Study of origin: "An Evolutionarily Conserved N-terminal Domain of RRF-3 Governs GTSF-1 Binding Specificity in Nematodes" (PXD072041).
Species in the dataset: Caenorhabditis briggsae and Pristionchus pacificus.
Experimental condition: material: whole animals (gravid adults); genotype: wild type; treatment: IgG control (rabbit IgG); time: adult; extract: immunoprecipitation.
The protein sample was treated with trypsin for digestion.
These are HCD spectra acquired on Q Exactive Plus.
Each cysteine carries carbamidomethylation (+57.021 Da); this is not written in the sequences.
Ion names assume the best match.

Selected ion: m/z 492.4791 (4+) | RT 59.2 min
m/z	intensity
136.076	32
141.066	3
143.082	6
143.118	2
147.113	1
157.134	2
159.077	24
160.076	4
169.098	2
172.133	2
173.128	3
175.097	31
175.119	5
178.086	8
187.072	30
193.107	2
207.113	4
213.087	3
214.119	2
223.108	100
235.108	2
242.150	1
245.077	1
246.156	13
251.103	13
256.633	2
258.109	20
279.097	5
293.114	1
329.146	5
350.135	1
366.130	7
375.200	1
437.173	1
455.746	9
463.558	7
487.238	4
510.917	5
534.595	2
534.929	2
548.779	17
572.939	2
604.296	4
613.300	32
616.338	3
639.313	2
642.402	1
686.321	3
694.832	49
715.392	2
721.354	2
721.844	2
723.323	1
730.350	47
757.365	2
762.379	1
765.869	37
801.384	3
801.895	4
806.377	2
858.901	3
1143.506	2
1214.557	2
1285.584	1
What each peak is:
ion	m/z
y1 +R	175.119
y2 +A	246.156
y3 +E	375.200
y4++ +H	256.633
y7++ +RLE	455.746
y9++ +AD	548.779
y10++ +E	613.300
y11++ +Y	694.832
y11+++	463.558
y12++ +A	730.350
y12+++	487.238
y13++ +A	765.869
y13+++	510.917
y14++ +A	801.384
y14+++	534.595
y15++ +D	858.901
y15+++	572.939
b2 +SY	251.103
b3 +D	366.130
y10-H2O++	604.296
y11-NH3++	686.321
y12-NH3++	721.844
a2	223.108
int. AA	143.082
int. DA-CO	159.077
int. DA	187.072
int. AY-CO	207.113
int. AAA	214.119
int. AY	235.108
int. DAA	258.109
int. YD	279.097
int. YE	293.114
int. DAAA	329.146
int. YDA	350.135
Imm-Y	136.076
y14+++ 13C	534.929
First choice: SYDAAAYEADRLEHEAR
Confidence: very high, 99%
Mods: none; Formula: C83H123N25O31; Calculated monoisotopic mass: 1965.8817 Da; Mass error: +2.8 ppm; Intensity explained: 85%; Cleavages seen: 12 of 16; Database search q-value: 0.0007; Protein: Uncharacterized protein (WBGene00112426, A0A2A6CCN8); Position in protein: 143-159; Taxon: Pristionchus pacificus; Measured neutral mass: 1965.887 Da; Order not fixed by the main ion series: S1-Y2, A9-D10, R11-E13